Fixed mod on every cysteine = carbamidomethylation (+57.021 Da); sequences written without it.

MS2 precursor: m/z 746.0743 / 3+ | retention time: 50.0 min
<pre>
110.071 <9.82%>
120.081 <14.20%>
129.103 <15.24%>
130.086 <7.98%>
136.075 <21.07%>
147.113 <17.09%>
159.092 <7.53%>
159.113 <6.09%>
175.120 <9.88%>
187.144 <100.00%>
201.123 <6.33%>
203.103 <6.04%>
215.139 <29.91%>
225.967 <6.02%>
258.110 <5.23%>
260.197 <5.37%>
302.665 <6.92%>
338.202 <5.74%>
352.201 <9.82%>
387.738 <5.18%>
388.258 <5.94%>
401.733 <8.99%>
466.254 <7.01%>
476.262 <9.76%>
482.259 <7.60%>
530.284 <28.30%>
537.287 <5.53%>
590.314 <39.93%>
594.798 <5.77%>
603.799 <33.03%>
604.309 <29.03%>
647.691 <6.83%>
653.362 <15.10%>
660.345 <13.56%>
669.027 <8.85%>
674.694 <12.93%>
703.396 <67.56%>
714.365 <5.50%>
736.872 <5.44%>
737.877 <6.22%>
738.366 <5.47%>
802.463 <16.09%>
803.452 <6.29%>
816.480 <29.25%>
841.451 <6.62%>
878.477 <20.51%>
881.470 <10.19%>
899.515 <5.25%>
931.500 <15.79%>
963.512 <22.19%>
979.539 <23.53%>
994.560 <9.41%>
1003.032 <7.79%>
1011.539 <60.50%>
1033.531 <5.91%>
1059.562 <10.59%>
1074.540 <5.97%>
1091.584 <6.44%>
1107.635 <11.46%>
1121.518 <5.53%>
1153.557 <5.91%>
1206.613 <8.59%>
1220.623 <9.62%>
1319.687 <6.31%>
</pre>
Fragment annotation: immonium H = 110.071; y1-H2O = 129.103; y1-NH3 = 130.086; y1 = 147.113; a2 = 187.144; internal IS = 201.123; b2 = 215.139; internal EQ = 258.110; y2 = 260.197; y6²⁺ = 352.201; y3 = 388.258; internal PGIAH = 476.262; y8²⁺ = 482.259; y9-H2O²⁺ = 537.287; y5 = 590.314; y11²⁺ = 660.345; y18³⁺ = 674.694; y6 = 703.396; y7 = 816.480; b9-H2O = 899.515; y8 = 963.512; y18-CH4SO²⁺ = 979.539; y18-NH3²⁺ = 1003.032; y18²⁺ = 1011.539; y19-NH3²⁺ = 1059.562; y9-NH3 = 1074.540; y9 = 1091.584; y10 = 1220.623; y11 = 1319.687
What it could be: {"TLPGIAHQVVEQM[Oxidation]IISDQIK": 0.99}
Chemical formula: C98H166N26O31S | Calculated mass: 2235.1933 Da | Mass error: +3.5 ppm | Matched intensity: 60% | Bond coverage: 11 of 19 | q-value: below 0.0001 | Neutral mass: 2235.201 Da

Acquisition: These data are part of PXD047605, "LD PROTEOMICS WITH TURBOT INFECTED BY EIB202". organism=Scophthalmus maximus. Digestion was done with trypsin. Acquired on Q Exactive HF with HCD.